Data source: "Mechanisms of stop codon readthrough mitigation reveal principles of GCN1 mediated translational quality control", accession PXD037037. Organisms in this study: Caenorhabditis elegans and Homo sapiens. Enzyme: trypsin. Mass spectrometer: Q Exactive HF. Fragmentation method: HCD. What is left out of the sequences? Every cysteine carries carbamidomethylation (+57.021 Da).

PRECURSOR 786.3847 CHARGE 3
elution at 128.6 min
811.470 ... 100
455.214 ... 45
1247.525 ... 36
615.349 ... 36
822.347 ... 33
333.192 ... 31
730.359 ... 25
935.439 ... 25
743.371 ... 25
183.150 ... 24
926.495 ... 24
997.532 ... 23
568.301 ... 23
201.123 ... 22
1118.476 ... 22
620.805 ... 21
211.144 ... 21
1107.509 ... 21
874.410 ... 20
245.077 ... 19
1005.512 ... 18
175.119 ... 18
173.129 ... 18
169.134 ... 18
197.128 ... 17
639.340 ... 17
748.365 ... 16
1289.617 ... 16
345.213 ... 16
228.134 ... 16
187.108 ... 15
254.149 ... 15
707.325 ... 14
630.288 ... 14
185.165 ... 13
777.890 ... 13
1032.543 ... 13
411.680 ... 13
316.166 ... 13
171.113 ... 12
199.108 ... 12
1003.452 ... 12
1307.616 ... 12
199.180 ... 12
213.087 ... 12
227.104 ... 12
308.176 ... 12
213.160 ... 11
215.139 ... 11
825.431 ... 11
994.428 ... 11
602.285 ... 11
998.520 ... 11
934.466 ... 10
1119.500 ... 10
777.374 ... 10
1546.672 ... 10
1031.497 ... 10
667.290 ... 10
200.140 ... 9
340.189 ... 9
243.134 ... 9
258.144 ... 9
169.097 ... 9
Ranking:
  SARGEELMEDELADPVPEITR (confidence 99%)
Chemical formula: C98H161N27O38S
Precursor error: +4.5 ppm
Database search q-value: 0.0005
Organism: Caenorhabditis elegans
Observed mass: 2356.132 Da
Peak assignments: 175.12 [y1]; 308.18 [y5^2]; 340.19 [internal PEI]; 615.35 [y5]; 630.29 [b6]; 707.33 [b13-H2O^2]; 743.37 [b7]; 811.47 [y7]; 874.41 [b8]; 926.50 [y8]; 997.53 [y9]; 1003.45 [b9]; 1118.48 [b10]; 1247.53 [b11]; 1546.67 [b14]